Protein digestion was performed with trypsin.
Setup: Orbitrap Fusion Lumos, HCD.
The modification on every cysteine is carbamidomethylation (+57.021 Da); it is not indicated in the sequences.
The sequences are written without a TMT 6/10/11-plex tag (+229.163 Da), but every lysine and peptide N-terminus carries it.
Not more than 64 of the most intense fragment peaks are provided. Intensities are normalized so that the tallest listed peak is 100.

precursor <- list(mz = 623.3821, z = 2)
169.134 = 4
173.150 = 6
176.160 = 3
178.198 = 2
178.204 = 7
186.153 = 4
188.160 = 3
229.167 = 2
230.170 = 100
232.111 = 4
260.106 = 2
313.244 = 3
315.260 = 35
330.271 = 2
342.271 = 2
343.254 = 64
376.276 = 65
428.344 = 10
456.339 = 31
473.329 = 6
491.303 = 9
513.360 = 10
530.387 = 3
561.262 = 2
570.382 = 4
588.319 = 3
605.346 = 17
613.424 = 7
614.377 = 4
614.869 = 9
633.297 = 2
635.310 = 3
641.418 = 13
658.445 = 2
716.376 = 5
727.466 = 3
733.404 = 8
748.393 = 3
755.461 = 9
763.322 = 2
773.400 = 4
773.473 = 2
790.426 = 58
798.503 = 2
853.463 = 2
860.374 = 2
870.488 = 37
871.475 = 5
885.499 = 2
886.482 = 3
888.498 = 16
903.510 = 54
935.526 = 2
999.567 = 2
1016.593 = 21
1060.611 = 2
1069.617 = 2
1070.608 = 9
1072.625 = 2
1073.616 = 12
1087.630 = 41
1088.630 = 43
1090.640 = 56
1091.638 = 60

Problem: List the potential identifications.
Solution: LIGQNDK - confident, 99%

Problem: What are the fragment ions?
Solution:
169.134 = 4 ?
173.150 = 6 ?
176.160 = 3 ?
178.198 = 2 ?
178.204 = 7 ?
186.153 = 4 ?
188.160 = 3 ?
229.167 = 2 ?
230.170 = 100 cleaved tag
232.111 = 4 ?
260.106 = 2 ?
313.244 = 3 ?
315.260 = 35 a(1)
330.271 = 2 ?
342.271 = 2 ?
343.254 = 64 b(1)
376.276 = 65 y(1)
428.344 = 10 a(2)
456.339 = 31 b(2)
473.329 = 6 ?
491.303 = 9 y(2)
513.360 = 10 b(3)
530.387 = 3 ?
561.262 = 2 ?
570.382 = 4 ?
588.319 = 3 y(3)-NH3
605.346 = 17 y(3)
613.424 = 7 a(4)
614.377 = 4 precursor-H2O^2
614.869 = 9 precursor-NH3^2
633.297 = 2 ?
635.310 = 3 ?
641.418 = 13 b(4)
658.445 = 2 ?
716.376 = 5 y(4)-NH3
727.466 = 3 a(5)
733.404 = 8 y(4)
748.393 = 3 ?
755.461 = 9 b(5)
763.322 = 2 ?
773.400 = 4 y(5)-NH3
773.473 = 2 ?
790.426 = 58 y(5)
798.503 = 2 ?
853.463 = 2 b(6)-NH3
860.374 = 2 ?
870.488 = 37 b(6)
871.475 = 5 ?
885.499 = 2 y(6)-H2O
886.482 = 3 y(6)-NH3
888.498 = 16 ?
903.510 = 54 y(6)
935.526 = 2 ?
999.567 = 2 ?
1016.593 = 21 ?
1060.611 = 2 ?
1069.617 = 2 ?
1070.608 = 9 ?
1072.625 = 2 ?
1073.616 = 12 ?
1087.630 = 41 ?
1088.630 = 43 ?
1090.640 = 56 ?
1091.638 = 60 ?

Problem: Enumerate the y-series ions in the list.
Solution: y1, y2, y3, y4, y5 and y6.

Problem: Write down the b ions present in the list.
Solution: b1, b2, b3, b4, b5 and b6.

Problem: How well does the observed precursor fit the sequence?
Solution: From the calculated m/z, 623.3820, an error of +0.2 ppm follows.

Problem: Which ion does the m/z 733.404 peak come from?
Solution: m/z 733.404 is due to y(4), that is, the last 4 residues (QNDK), charge 1+.